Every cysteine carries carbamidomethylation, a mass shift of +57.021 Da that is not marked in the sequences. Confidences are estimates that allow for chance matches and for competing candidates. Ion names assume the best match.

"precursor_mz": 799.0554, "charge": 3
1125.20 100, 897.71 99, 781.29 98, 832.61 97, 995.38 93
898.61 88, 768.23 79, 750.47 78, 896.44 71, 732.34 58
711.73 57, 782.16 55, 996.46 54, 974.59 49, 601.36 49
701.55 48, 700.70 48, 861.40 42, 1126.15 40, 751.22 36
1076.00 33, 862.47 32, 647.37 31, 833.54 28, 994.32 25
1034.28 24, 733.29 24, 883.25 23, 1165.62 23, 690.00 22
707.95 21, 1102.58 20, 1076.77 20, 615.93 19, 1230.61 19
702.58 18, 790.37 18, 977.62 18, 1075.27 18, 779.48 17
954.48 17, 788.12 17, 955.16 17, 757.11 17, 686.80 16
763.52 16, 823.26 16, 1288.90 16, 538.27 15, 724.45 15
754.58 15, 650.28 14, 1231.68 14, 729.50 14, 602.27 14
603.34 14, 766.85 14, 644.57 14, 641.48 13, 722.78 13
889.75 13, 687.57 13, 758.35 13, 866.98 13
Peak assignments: y(4)+ 538.27 | y(6)+ +DA 724.45 | y(7)+ +G 781.29 | y(8)+ +D 896.44 | y(9)+ +V 995.38 | y(11)+ +GL 1165.62 | y(12)++ +Q 647.37 | y(13)++ +Q 711.73 | y(14)++ +I 768.23 | y(15)++ +E 832.61 | y(17)++ +IM 954.48 | y(19)++ +QI 1075.27 | b(5)+ 601.36 | b(6)+ +M 732.34 | b(7)+ +E 861.40 | b(8)+ +I 974.59 | b(9)+ +Q 1102.58 | b(10)+ +Q 1230.61 | b(10)++ 615.93 | b(11)++ +G 644.57 | b(12)++ +L 700.70 | b(13)++ +V 750.47 | b(18)++ 994.32 | b(20)++ +YV 1125.20 | b(5)+ iso1 602.27 | b(6)+ iso1 733.29 | y(7)+ iso1 782.16 | y(9)+ iso1 996.46 | b(10)+ iso1 1231.68
Peptide: MDQIIMEIQQGLVDGDAEYVK (99%)
Mods: none; Calculated mass: 2394.1447 Da; Intensity explained: 61%; Backbone bonds with an ion: 16 of 20; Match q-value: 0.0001; Order not fixed by the main ion series: M1-D2, Q3-I4, D16-A17, Y19-V20

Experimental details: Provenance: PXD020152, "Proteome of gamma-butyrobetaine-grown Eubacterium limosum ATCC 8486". organism=Eubacterium limosum. Recorded for this sample: strain: ATCC 8486; genome: CP019962.1; material: cells; treatment: gamma-butyrobetaine as growth substrate; dose: 50 mM; medium: defined anaerobic low salt medium. The protein sample was treated with trypsin for digestion. Which instrument? Orbitrap Fusion. Fragment masses are of low resolution, good to about 0.5 m/z.